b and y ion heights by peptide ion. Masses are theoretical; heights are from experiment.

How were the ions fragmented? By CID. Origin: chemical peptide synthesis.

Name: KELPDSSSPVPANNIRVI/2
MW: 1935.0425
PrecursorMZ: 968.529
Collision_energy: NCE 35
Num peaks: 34
371.229 7 b3+
387.271 4 y3+
500.355 2 y4+
569.293 2 b11++
583.309 17 b5+
614.398 4 y5+
633.862 2 y12++
670.341 5 b6+
728.441 5 y6+
757.373 5 b7+
775.396 1 b15++
783.418 14 y15++
799.478 2 y7+
839.960 18 y16++
844.405 14 b8+
853.447 9 b16++
896.531 100 y8+
902.981 17 b17++
904.481 6 y17++
941.457 3 b9+
995.600 2 y9+
1040.526 43 b10+
1092.652 39 y10+
1179.684 17 y11+
1208.616 2 b12+
1266.716 10 y12+
1322.659 2 b13+
1353.749 34 y13+
1436.702 1 b14+
1468.775 2 y14+
1549.786 3 b15+
1565.828 29 y15+
1678.912 4 y16+
1807.955 2 y17+

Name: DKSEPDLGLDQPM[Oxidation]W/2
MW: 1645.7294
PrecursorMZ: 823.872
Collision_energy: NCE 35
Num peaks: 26
244.129 1 b2+
352.133 8 y2+
449.185 91 y3+
460.204 21 b4+
557.257 1 b5+
577.244 12 y4+
599.783 1 b11++
648.309 2 b12++
672.284 19 b6+
692.271 12 y5+
721.827 53 b13++
766.359 5 y13++
785.368 56 b7+
805.355 22 y6+
842.389 11 b8+
862.376 52 y7+
955.473 37 b9+
975.460 15 y8+
1070.500 36 b10+
1090.487 3 y9+
1187.540 66 y10+
1198.559 100 b11+
1295.611 4 b12+
1316.583 3 y11+
1403.615 8 y12+
1442.647 2 b13+

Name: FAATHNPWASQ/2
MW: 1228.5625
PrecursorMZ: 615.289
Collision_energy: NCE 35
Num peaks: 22
219.113 3 b2+
234.108 48 y2+
290.150 2 b3+
305.146 14 y3+
391.198 1 b4+
463.219 2 b8++
491.225 4 y4+
498.738 10 b9++
506.236 10 y9++
528.257 24 b5+
542.254 23 b10++
588.278 35 y5+
642.299 27 b6+
702.321 7 y6+
739.352 4 b7+
839.379 4 y7+
925.432 47 b8+
940.427 4 y8+
996.469 100 b9+
1011.464 9 y9+
1082.501 7 y10+
1083.501 44 b10+

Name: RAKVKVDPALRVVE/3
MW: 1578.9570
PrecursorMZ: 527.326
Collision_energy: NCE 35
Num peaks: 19
292.206 10 b5++
341.740 9 b6++
356.240 2 b3+
392.240 22 y7++
399.253 100 b7++
447.780 1 b8++
455.309 4 b4+
483.298 3 b9++
502.298 3 y4+
583.404 5 b5+
615.382 5 y5+
667.425 1 b12++
682.472 3 b6+
686.420 5 y6+
716.959 3 b13++
783.472 84 y7+
797.499 13 b7+
898.499 6 y8+
997.568 2 y9+

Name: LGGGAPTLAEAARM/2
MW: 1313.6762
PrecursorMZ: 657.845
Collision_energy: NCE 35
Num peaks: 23
306.159 4 y2+
356.193 18 b5+
377.197 4 y3+
448.234 10 y4+
480.253 11 y9++
515.771 2 y10++
554.293 2 b7+
572.793 5 y12++
577.276 12 y5+
583.320 11 b13++
601.303 2 y13++
648.313 9 y6+
667.377 4 b8+
738.414 4 b9+
761.397 6 y7+
862.445 3 y8+
867.457 4 b10+
938.494 3 b11+
959.498 100 y9+
1009.531 3 b12+
1030.535 3 y10+
1087.556 2 y11+
1144.578 1 y12+

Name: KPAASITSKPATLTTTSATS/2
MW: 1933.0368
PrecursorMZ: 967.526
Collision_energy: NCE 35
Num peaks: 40
297.192 1 b3+
365.167 1 y4+
368.229 2 b4+
455.261 1 b5+
466.214 6 y5+
526.809 2 b11++
567.262 3 y6+
568.345 14 b6+
577.332 2 b12++
633.874 2 b13++
668.310 6 y7+
669.393 10 b7+
734.922 6 b15++
756.425 20 b8+
781.394 6 y8+
783.915 2 y16++
785.446 13 b16++
819.433 2 y17++
828.962 19 b17++
854.952 2 y18++
864.481 51 b18++
882.441 10 y9+
884.520 49 b9+
903.478 6 y19++
915.004 100 b19++
953.479 1 y10+
981.573 2 b10+
1050.531 27 y11+
1052.610 5 b11+
1153.658 9 b12+
1178.626 5 y12+
1265.658 5 y13+
1266.742 17 b13+
1366.706 13 y14+
1367.789 14 b14+
1468.837 6 b15+
1479.790 3 y15+
1566.822 4 y16+
1569.885 3 b16+
1708.896 4 y18+